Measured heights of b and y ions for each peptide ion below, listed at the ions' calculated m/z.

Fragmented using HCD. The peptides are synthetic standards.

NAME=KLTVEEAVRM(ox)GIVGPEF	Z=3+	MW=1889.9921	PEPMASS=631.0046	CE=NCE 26
# Mass  Relative intensity  Annotation
166.086  78  y1+
242.186  2  b2+
295.129  3  y2+
392.182  21  y3+
449.203  26  y4+
513.801  2  b9++
548.271  11  y5+
571.345  1  b5+
587.318  2  b10++
615.829  16  b11++
672.371  63  b12++
700.388  2  b6+
721.905  87  b13++
750.416  88  b14++
771.425  2  b7+
798.943  4  b15++
863.464  100  b16++
870.493  2  b8+

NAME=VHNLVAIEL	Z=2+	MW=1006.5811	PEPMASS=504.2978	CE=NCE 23
# Mass  Relative intensity  Annotation
132.102  38  y1+
237.135  3  b2+
261.145  32  y2+
317.687  6  b6++
351.178  2  b3+
374.229  17  y3+
438.751  14  b8++
445.266  3  y4+
464.262  12  b4+
563.330  30  b5+
634.367  93  b6+
747.451  100  b7+
876.494  61  b8+

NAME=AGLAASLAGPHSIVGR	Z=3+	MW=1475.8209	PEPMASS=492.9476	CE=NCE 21
# Mass  Relative intensity  Annotation
129.066  2  b2+
242.150  26  b3+
313.187  13  b4+
383.222  2  y7++
384.224  6  b5+
411.733  11  y8++
447.251  12  y9++
471.256  1  b6+
503.793  10  y10++
547.309  46  y11++
573.817  3  b13++
582.828  92  y12++
618.346  100  y13++
674.888  6  y14++
703.399  7  y15++
765.437  1  y7+
822.458  2  y8+
893.495  1  y9+

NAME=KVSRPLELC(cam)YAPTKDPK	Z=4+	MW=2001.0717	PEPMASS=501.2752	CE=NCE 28
# Mass  Relative intensity  Annotation
147.113  13  y1+
244.166  100  y2+
343.198  11  y6++
405.745  4  b7++
462.287  10  b8++
471.304  3  b4+
487.287  2  y4+
542.303  39  b9++
586.978  81  b15+++
588.335  4  y5+
592.310  5  y15+++
623.834  21  b10++
625.333  6  y16+++
659.353  13  b11++
685.388  35  y6+
707.879  2  b12++
756.425  2  y7+
758.403  4  b13++
766.395  10  y13++
810.483  1  b7+
923.567  1  b8+

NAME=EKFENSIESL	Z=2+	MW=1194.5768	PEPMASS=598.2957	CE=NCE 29
# Mass  Relative intensity  Annotation
132.102  50  y1+
219.134  100  y2+
258.145  4  b2+
348.177  9  y3+
368.169  2  b6++
405.213  7  b3+
424.711  1  b7++
489.232  2  b8++
532.748  2  b9++
534.256  7  b4+
648.299  6  b5+
735.331  15  b6+
848.415  16  b7+
977.457  24  b8+
1064.490  8  b9+

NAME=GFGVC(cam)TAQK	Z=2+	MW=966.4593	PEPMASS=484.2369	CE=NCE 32
# Mass  Relative intensity  Annotation
147.113  20  y1+
205.097  34  b2+
262.119  40  b3+
275.171  14  y2+
304.147  3  y5++
346.208  19  y3+
361.187  3  b4+
447.256  25  y4+
455.726  4  y8++
607.287  77  y5+
706.355  13  y6+
763.377  100  y7+

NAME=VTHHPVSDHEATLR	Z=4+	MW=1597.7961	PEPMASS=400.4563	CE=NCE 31
# Mass  Relative intensity  Annotation
175.119  62  y1+
195.129  3  y3++
201.123  3  b2+
238.124  14  b4++
286.651  3  b5++
288.203  14  y2+
336.185  8  b6++
337.498  14  b9+++
338.182  25  b3+
363.698  33  y6++
375.528  34  y10+++
379.701  3  b7++
380.512  12  b10+++
389.251  42  y3+
404.191  9  b11+++
421.212  11  y7++
437.214  48  b8++
460.288  100  y4+
464.728  48  y8++
475.241  31  b4+
505.744  17  b9++
514.262  45  y9++
562.788  25  y10++
589.330  56  y5+
631.318  2  y11++
671.362  3  b6+
726.389  11  y6+
841.416  6  y7+
873.421  9  b8+
928.448  17  y8+
1027.517  3  y9+

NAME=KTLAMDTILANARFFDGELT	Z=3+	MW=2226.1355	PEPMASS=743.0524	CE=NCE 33
# Mass  Relative intensity  Annotation
120.066  99  y1+
230.150  12  b2+
233.150  60  y2+
343.234  10  b3+
381.197  3  b7++
414.271  15  b4+
494.281  2  b9++
545.312  15  b5+
622.339  1  b12++
660.339  20  b6+
700.390  11  b13++
761.386  20  b7+
773.924  8  b14++
847.458  10  b15++
874.470  35  b8+
904.972  24  b16++
933.483  21  b17++
987.554  12  b9+
998.004  100  b18++
999.504  17  y18++
1054.546  10  b19++
1058.591  4  b10+
1169.559  3  y10+
1240.596  2  y11+

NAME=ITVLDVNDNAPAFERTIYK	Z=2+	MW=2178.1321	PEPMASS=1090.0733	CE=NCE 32
# Mass  Relative intensity  Annotation
147.113  7  y1+
215.139  28  b2+
310.176  19  y2+
314.207  18  b3+
423.260  2  y3+
427.292  5  b4+
524.308  16  y4+
542.318  20  b5+
641.387  4  b6+
680.409  12  y5+
769.884  4  y13++
809.452  8  y6+
819.418  10  y14++
876.931  6  y15++
933.473  8  y16++
956.520  10  y7+
983.007  6  y17++
1027.557  7  y8+
1033.531  3  y18++
1055.537  4  b10+
1124.610  100  y9+
1195.647  26  y10+
1309.690  46  y11+
1424.717  21  y12+
1538.760  51  y13+
1637.828  23  y14+
1752.855  27  y15+

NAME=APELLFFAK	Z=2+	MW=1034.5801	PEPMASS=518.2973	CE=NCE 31
# Mass  Relative intensity  Annotation
147.113  7  y1+
169.097  14  b2+
218.150  7  y2+
298.140  9  b3+
365.218  9  y3+
411.224  3  b4+
482.779  100  y8++
512.287  16  y4+
524.308  1  b5+
625.371  19  y5+
671.376  2  b6+
738.455  24  y6+
818.445  2  b7+
867.497  34  y7+
964.550  7  y8+

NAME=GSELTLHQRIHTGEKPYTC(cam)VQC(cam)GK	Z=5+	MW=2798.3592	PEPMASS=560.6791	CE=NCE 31
# Mass  Relative intensity  Annotation
145.061  100  b2+
147.113  72  y1+
204.134  50  y2+
246.615  6  y4++
274.103  11  b3+
364.165  89  y3+
426.689  11  y7++
488.235  11  b5+
492.223  67  y4+
556.747  67  y9++
591.292  72  y5+
593.284  22  y15+++
620.794  17  y10++
636.844  6  b11++
645.317  33  y16+++
688.003  67  y17+++
713.826  22  y12++
733.690  94  y18+++
737.032  11  b19+++
751.323  78  y6+
764.350  44  y13++
771.384  67  y19+++
805.067  50  y20+++
852.370  67  y7+
1015.434  17  y8+
1112.486  44  y9+